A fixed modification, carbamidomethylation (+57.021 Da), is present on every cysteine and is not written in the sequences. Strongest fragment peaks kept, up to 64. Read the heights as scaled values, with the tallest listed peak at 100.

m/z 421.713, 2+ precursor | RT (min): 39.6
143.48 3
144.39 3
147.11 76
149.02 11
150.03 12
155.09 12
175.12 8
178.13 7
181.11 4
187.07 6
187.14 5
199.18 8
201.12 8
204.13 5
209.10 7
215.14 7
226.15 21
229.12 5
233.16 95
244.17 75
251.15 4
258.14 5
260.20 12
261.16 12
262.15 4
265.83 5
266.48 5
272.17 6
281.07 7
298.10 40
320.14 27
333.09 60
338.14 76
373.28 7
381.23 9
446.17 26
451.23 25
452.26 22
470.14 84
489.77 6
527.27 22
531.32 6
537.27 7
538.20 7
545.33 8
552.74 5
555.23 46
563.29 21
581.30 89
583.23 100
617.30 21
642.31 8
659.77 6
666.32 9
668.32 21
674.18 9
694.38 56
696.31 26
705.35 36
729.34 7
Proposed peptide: HCGDLLK (prob. 99%)
Calculated mass: 841.4116 Da; Matched intensity: 41%; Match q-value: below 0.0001; Order not shown by the fragments: G3-D4
Peak identities:
y1	147.11
y2	260.20
b2	298.10
internal CGD	333.09
y3	373.28
internal CGDL	446.17
b4	470.14
y5	545.33
a5	555.23
b5	583.23
a6	668.32
b6	696.31
y6	705.35
Looks chimeric with: FLEAHPK [z=2] - y2 244.17, b2 261.16, y3 381.23, y4 452.26, y5 581.30, y6 694.38

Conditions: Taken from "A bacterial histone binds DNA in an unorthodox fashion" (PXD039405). Experimental condition: organism: Bdellovibrio bacteriovorus; material: cells; extract: whole cell extract; method: Q Exactive, HCD, 120 min gradient. Proteins were digested with trypsin. For these spectra the fragmentation method was HCD.